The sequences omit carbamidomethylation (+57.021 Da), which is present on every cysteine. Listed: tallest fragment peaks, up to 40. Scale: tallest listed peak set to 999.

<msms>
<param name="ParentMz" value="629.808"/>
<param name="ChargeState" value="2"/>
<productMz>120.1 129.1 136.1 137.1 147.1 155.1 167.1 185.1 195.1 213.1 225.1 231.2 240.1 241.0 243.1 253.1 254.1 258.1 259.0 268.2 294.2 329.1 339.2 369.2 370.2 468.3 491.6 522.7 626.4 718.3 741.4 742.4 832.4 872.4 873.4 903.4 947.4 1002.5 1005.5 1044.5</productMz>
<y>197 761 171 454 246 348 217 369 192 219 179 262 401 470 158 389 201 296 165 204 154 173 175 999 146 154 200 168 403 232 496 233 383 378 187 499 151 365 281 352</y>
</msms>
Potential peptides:
  EEQMDGTVTLK[Label:13C(6)15N(2)] (99%)
PTMs: a heavy SILAC label on K11; Formula: C45[13C]6H87N11[15N]2O21S; Calculated mass: 1257.6002 Da; Matched intensity: 40%; Cleavages seen: 7 of 10; Species: Homo sapiens; Neutral mass: 1257.601 Da
Labelled peaks: y(1)-H2O = 137.1, y(1) = 155.1, a(2) = 231.2, b(2)-H2O = 241.0, b(2) = 259.0, y(2) = 268.2, y(3) or b(3)-H2O = 369.2, y(4) = 468.3, y(6) = 626.4, y(7) = 741.4, y(7) isotope = 742.4, y(8) = 872.4, y(8) isotope = 873.4

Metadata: Species of origin: Homo sapiens. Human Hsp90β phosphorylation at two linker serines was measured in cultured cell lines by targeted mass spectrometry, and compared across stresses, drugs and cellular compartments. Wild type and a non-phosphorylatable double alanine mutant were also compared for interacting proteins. Instrument | Orbitrap Fusion. MS2 resolution: low (0.5 m/z tolerance).